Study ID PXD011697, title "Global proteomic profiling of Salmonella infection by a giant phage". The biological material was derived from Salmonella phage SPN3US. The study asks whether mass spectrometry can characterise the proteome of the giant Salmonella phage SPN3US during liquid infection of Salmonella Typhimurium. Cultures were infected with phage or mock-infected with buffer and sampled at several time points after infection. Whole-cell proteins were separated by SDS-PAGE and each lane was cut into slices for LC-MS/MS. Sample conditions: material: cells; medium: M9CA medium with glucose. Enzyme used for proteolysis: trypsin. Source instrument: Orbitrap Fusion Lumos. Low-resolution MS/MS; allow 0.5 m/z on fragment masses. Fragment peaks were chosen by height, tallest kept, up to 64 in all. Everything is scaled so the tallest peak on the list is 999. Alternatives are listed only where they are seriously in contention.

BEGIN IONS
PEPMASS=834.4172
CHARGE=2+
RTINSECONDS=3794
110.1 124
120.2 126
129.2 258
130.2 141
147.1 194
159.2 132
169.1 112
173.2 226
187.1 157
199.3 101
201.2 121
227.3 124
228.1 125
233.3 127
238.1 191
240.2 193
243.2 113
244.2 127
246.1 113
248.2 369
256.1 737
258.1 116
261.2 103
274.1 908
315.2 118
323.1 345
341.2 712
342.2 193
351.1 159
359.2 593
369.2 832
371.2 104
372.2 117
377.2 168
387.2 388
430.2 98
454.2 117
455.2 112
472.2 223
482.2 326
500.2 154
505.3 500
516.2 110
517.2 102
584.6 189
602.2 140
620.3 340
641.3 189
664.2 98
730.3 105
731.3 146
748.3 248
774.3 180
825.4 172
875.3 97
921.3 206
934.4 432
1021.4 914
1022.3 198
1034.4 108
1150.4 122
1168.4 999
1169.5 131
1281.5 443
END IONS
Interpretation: EGSILFSWQDKETK
Probability: 0.99
Modifications: none
Elemental formula: C75H114N18O25
Calculated mass: 1666.8203 Da
Precursor error: -0.2 ppm
Intensity explained: 66%
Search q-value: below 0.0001
From protein: Uncharacterized protein (SPN3US_0110, G5DEK3)
Residues: 63-76
Protein's organism: Salmonella phage
Residues the ladder does not order: E1-G2
Ions assigned: {"147.1": "y1", "248.2": "y2", "377.2": "y3", "505.3": "y4", "620.3": "y5", "748.3": "y6", "934.4": "y7", "1021.4": "y8", "1168.4": "y9", "1281.5": "y10", "641.3": "y10 2+", "187.1": "b2", "274.1": "b3", "387.2": "b4", "500.2": "b5", "602.2": "y5-H2O", "730.3": "y6-H2O", "731.3": "y6-NH3", "1150.4": "y9-H2O", "169.1": "b2-H2O", "256.1": "b3-H2O", "369.2": "b4-H2O", "482.2": "b5-H2O", "246.1": "a3", "472.2": "a5", "359.2": "a4 or y3-H2O", "825.4": "p-H2O 2+", "120.2": "imm F", "1022.3": "y8 isotope", "1169.5": "y9 isotope"}